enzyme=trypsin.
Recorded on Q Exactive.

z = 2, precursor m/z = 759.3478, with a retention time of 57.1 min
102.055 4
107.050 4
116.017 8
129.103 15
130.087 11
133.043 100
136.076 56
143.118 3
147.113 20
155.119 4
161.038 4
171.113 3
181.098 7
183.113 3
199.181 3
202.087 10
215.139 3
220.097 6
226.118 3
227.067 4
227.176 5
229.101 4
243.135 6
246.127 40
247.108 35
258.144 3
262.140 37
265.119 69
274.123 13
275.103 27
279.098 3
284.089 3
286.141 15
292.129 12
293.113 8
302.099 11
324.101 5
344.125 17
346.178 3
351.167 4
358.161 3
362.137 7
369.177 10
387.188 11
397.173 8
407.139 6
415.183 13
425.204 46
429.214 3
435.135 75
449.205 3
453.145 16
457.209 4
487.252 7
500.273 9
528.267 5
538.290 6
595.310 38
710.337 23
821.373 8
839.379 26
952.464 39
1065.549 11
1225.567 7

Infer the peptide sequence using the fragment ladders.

The 2+ precursor at m/z 759.3478 corresponds to a neutral mass of 1516.681 Da.

For the y series, read from the C-terminus and start from water plus a proton (19.018):
y1 147.113: +128.095 = K
y2 262.140: +115.027 = D
y3 425.204: +163.064 = Y
y4 538.290: +113.086 = L/I
y5 595.310: +57.020 = G
y6 710.337: +115.027 = D
y7 839.379: +129.042 = E
y8 952.464: +113.085 = L/I
y9 1065.549: +113.085 = L/I
Subtract the last y ion from the whole peptide (MH+): 452.14 = residues not identified by this step

b ions read from the N-terminal end; the starting point is a proton (1.007):
b2 293.113: +292.106 = a gap that fits E + Y (order open)
b3 453.145: +160.032 = C(+57.02)

That gives <292.106>C(cam)LLEDGLYDK; these steps do not settle the rest. Any L could be I.

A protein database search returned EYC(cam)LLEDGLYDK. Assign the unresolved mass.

292.106 = EY (calculated 292.106)
Its calculated mass is 1516.676 Da, and the precursor gives 1516.681.

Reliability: 0.99
Labelled peaks:
133.043,immonium C(cam)
435.135,b3-18
265.119,a2
136.076,immonium Y
425.204,y3
246.127,int C(cam)L-28
952.464,y8
595.310,y5
262.140,y2
275.103,b2-18
839.379,y7
710.337,y6
147.113,y1
453.145,b3
129.103,y1-18
286.141,int DGL
274.123,int C(cam)L
415.183,int LEDG
1065.549,y9
302.099,int EDG
130.087,y1-17
293.113,b2
821.373,y7-18
243.135,int LE
538.290,y4
227.176,int LL
324.101,int YC(cam)
102.055,a1
199.181,int LL-28
284.089,int EDG-18
279.098,int YD
449.205,int DGLY
358.161,int LED
215.139,int LE-28
143.118,int GL-28
171.113,int GL